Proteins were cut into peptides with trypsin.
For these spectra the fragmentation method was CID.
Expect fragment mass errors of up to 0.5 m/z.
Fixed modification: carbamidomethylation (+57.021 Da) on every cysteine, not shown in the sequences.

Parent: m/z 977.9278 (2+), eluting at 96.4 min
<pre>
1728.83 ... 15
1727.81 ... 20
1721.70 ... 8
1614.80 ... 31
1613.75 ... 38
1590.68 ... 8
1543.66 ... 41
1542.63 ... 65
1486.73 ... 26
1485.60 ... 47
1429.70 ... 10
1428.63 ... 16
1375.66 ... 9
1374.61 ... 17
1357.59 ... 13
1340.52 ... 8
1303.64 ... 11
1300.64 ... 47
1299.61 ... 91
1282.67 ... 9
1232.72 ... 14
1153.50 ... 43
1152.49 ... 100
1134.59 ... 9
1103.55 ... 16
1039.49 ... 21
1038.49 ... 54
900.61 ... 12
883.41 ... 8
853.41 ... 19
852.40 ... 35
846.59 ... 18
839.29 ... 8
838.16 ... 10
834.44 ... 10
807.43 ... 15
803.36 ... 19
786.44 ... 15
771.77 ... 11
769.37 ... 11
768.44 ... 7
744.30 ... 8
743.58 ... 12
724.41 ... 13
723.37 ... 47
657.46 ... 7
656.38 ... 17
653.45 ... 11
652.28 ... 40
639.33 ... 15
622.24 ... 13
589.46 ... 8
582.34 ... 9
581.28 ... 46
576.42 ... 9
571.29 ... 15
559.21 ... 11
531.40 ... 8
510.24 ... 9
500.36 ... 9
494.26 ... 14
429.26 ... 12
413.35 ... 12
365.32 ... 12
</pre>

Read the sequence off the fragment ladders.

The precursor appears at m/z 977.9278 with charge 2+; its neutral mass is 1953.841 Da.

Starting from water plus a proton (19.018), the y series reads from the C-terminus:
y ion 365.32: +346.30 = a gap, perhaps C(+57.02) + W
y ion 494.26: +128.94 = E
y ion 581.28: +87.02 = S
y ion 652.28: +71.00 = A
y ion 723.37: +71.09 = A
y ion 852.40: +129.03 = E
y ion 1038.49: +186.09 = a gap, perhaps W, or A + D, or E + G, or S + V
y ion 1152.49: +114.00 = N
y ion 1299.61: +147.12 = F
y ion 1428.63: +129.02 = E
y ion 1485.60: +56.97 = G
y ion 1542.63: +57.03 = G
y ion 1613.75: +71.12 = A
y ion 1727.81: +114.06 = N
Gap between the last y ion and the whole peptide (MH+): 227.04 = a gap, perhaps A + R, or K/Q + V, or L/I + N

Here is the b series, read from the N-terminus and starting from a proton (1.007):
b ion 413.35: +412.34 = an unresolved gap
b ion 656.38: +243.03 = a gap, perhaps D + K/Q, or E + N, or G + W, or R + S
b ion 803.36: +146.98 = F
b ion 1103.55: +300.19 = a gap, perhaps H + Y, or N + W
b ion 1303.64: +200.09 = a gap, perhaps A + E, or L/I + S, or T + V
b ion 1374.61: +70.97 = A
b ion 1590.68: +216.07 = a gap, perhaps D + T, or E + S
b ion 1721.70: +131.02 = M
Going from the last b ion to the whole peptide (MH+ minus water): 215.14 = a gap, perhaps K/Q + S, or N + T

These singly charged ions give only part of the sequence: [227.04 Da]NAGGEFN[186.09 Da]EAASEM[215.14 Da].

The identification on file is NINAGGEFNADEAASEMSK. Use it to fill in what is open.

Gap 227.04 -> NI (227.127)
Gap 186.09 -> AD (186.064)
Gap 215.14 -> SK (215.127)
Peptide mass: 1953.837 Da (calculated).

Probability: 99%
Peak identities: [(1152.49, "y11"), (1299.61, "y12"), (1542.63, "y15"), (1038.49, "y10"), (723.37, "y7"), (1300.64, "y12+i"), (1485.60, "y14"), (581.28, "y5"), (1153.50, "y11+i"), (1543.66, "y15+i"), (652.28, "y6"), (1613.75, "y16"), (852.40, "y8"), (1614.80, "y16+i"), (1486.73, "y14+i"), (1039.49, "y10+i"), (1727.81, "y17"), (803.36, "b8"), (853.41, "y8+i"), (656.38, "b7"), (1374.61, "b14"), (1428.63, "y13"), (1103.55, "b11"), (639.33, "b7-NH3"), (786.44, "b8-NH3"), (1728.83, "y17+i"), (807.43, "y16(2+)"), (494.26, "y4"), (724.41, "y7+i"), (1357.59, "b14-NH3"), (413.35, "b4"), (743.58, "y14(2+)"), (365.32, "y3"), (1303.64, "b13"), (771.77, "y15(2+)"), (653.45, "y6+i"), (834.44, "y8-H2O"), (1429.70, "y13+i"), (1375.66, "b14+i"), (582.34, "y5+i"), (510.24, "b6-NH3"), (1134.59, "y11-H2O"), (1590.68, "b16"), (1721.70, "b17"), (657.46, "b7+i")]